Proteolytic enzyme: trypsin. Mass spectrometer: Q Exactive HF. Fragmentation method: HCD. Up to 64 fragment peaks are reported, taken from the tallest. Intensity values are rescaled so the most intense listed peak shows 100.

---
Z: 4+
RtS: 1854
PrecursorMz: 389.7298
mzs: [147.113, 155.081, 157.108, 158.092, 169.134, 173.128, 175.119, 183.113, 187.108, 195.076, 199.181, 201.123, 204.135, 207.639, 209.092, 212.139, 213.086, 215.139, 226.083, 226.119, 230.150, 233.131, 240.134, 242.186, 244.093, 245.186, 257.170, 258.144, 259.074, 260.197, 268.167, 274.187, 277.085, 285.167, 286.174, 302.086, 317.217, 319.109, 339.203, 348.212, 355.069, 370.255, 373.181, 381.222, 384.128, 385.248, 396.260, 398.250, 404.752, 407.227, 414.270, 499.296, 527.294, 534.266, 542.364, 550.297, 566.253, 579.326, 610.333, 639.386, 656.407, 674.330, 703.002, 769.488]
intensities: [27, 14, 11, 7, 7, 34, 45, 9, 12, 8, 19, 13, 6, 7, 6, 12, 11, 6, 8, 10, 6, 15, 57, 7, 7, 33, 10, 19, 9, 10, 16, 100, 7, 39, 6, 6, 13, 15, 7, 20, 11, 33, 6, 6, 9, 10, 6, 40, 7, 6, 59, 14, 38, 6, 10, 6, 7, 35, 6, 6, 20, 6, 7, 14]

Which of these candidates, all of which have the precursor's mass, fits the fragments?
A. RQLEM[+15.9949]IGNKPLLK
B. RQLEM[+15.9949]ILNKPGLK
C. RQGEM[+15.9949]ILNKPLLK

B, which is RQLEM[+15.9949]ILNKPGLK. Matches (b and y ions) = 9 for A, 14 for B and 3 for C.

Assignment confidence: very high, 99%
Ion assignments: {"414.27": "y4+", "398.25": "b3+", "285.17": "b2+", "527.29": "b4+", "370.26": "a3+", "147.11": "y1+", "656.41": "y6+", "268.17": "PGL internal", "769.49": "y7+", "499.30": "a4+", "317.22": "y3+", "385.25": "y7++", "260.20": "y2+", "542.36": "y5+", "257.17": "y7+++", "242.19": "y2-H2O+", "207.64": "y4++", "396.26": "y4-H2O+", "610.33": "b5-CH4SO+", "381.22": "b3-NH3+", "639.39": "y6-NH3+", "674.33": "b5+"}